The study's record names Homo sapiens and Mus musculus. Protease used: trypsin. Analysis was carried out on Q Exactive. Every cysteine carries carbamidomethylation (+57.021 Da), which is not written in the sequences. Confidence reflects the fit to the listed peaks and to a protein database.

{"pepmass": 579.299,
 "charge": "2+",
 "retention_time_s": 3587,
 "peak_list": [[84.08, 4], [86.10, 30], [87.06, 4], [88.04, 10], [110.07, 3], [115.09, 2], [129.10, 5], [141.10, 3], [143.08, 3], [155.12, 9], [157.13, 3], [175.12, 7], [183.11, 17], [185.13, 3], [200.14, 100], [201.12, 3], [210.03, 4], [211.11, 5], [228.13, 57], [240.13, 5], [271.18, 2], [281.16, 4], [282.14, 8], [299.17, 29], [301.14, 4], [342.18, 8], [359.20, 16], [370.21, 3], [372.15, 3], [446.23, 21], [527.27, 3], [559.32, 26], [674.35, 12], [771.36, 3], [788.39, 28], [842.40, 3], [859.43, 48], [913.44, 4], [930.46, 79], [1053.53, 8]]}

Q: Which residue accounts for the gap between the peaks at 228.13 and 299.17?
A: A difference of 71.04 is observed; it matches alanine (A), residue mass 71.04.

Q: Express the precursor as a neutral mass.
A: The value is 1156.583 Da, the product of (m/z − 1.00728) and 2.

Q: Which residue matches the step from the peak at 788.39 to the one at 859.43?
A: The difference is 71.04, which corresponds to alanine (A), residue mass 71.04.

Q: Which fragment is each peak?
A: 175.12 -> y1 +R, 359.20 -> y3 +PS, 446.23 -> y4 +S, 559.32 -> y5 +L, 674.35 -> y6 +D, 788.39 -> y7 +N, 859.43 -> y8 +A, 930.46 -> y9 +A, 228.13 -> b2 +NL, 299.17 -> b3 +A, 370.21 -> b4 +A, 342.18 -> y3-NH3, 771.36 -> y7-NH3, 842.40 -> y8-NH3, 913.44 -> y9-NH3, 211.11 -> b2-NH3, 281.16 -> b3-H2O, 282.14 -> b3-NH3, 87.06 -> a1, 200.14 -> a2, 271.18 -> a3, 115.09 -> internal-AA-CO, 143.08 -> internal-AA, 157.13 -> internal-LA-CO, 183.11 -> internal-LS-H2O, 185.13 -> internal-LA, 201.12 -> internal-LS, 372.15 -> internal-AAND, 86.10 -> L/I immonium, 88.04 -> D immonium

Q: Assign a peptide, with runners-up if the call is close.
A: NLAANDLSPSR
Confidence: 99%

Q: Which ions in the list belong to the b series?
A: b2, b3 and b4.

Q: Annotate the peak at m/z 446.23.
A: What appears at m/z 446.23 is y4, namely the last 4 residues (SPSR), charge 1+.